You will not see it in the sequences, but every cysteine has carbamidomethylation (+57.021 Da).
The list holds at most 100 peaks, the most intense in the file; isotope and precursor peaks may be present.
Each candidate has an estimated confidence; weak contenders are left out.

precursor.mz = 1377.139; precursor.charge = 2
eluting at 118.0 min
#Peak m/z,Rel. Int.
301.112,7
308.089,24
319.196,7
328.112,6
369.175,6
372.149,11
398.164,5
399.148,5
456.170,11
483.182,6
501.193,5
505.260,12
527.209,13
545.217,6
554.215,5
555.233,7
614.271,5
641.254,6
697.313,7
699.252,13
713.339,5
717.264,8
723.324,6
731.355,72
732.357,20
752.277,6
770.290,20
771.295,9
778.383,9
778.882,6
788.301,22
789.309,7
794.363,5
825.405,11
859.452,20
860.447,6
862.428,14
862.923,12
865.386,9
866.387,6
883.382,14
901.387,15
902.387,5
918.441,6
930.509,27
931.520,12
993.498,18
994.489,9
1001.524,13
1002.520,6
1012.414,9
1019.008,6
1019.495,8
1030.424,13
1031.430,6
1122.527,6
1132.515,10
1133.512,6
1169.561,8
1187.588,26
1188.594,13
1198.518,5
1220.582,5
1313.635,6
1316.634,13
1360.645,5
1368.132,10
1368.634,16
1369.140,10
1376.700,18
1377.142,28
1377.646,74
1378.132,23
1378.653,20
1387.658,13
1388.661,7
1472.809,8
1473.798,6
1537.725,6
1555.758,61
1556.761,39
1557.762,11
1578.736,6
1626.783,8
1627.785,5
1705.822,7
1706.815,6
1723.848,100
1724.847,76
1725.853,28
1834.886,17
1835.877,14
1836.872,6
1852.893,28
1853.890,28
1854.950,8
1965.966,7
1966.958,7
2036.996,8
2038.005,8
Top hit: ESEAGAGDAIEPAPAAEGEAAKPEGEATK
How sure: 99%
PTMs: none
Theoretical neutral mass: 2752.2675 Da
Bond coverage: 15 of 28
Protein: MARCKS-related protein 1-B (marcksl1b, Q6NWH2)
Species: Danio rerio
Measured neutral mass: 2752.263 Da
Order not shown by the fragments: E1-A6, G7-D8, P14-A15, G18-E19, P23-E24, G25-E26, A27-K29
Explained peaks:
| m/z | ion |
|---|---|
| 1723.848 | y18 |
| 1724.847 | y18 iso1 |
| 1377.646 | precursor++ iso1 |
| 731.355 | y7 |
| 1555.758 | y16 |
| 1556.761 | y16 iso1 |
| 1725.853 | y18 iso2 |
| 1852.893 | y19 |
| 1377.142 | precursor++ |
| 1853.890 | y19 iso1 |
| 1187.588 | y12 |
| 788.301 | b9 |
| 770.290 | b9-H2O |
| 859.452 | y8 |
| 732.357 | y7 iso1 |
| 1834.886 | y19-H2O |
| 1368.634 | precursor-H2O++ iso1 |
| 901.387 | b10 |
| 1835.877 | y19-H2O iso1 |
| 862.428 | y18++ |
| 883.382 | b10-H2O |
| 527.209 | b6-H2O |
| 1001.524 | y10 |
| 1387.658 | y14 |
| 1030.424 | b11 |
| 1188.594 | y12 iso1 |
| 1316.634 | y13 |
| 699.252 | b8-H2O |
| 862.923 | y18++ iso1 |
| 505.260 | y5 |
| 1557.762 | y16 iso2 |
| 456.170 | b5-H2O |
| 1368.132 | precursor-H2O++ |
| 1369.140 | precursor-H2O++ iso2 |
| 771.295 | b9-H2O iso1 |
| 1012.414 | b11-H2O |
| 778.383 | y16++ |
| 2038.005 | y21 iso1 |
| 717.264 | b8 |
| 1169.561 | y12-H2O |
| 2036.996 | y21 |
| 1626.783 | y17 |
| 301.112 | int. GAGD |
| 1965.966 | y20 |
| 1705.822 | y18-H2O |
| 1388.661 | y14 iso1 |
| 1966.958 | y20 iso1 |
| 789.309 | b9 iso1 |
| 319.196 | y3 |
| 328.112 | b3-H2O |
| 1031.430 | b11 iso1 |
| 1019.008 | y21++ |
| 778.882 | y16++ iso1 |
| 1002.520 | y10 iso1 |
| 918.441 | y19-NH3++ |
| 545.217 | b6 |
| 1836.872 | y19-H2O iso2 |
| 369.175 | int. PAAE |
| 1537.725 | y16-H2O |
| 1706.815 | y18-H2O iso1 |
| 1627.785 | y17 iso1 |
| 902.387 | b10 iso1 |
| 1198.518 | b13 |
| 399.148 | b4-H2O |
| 713.339 | y7-H2O |

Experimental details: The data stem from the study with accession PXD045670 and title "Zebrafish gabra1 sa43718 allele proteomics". Sample from Danio rerio. Sample details: material: whole brain homogenate. Proteins were subjected to digestion with trypsin. The experiment used Q Exactive as its mass spectrometer.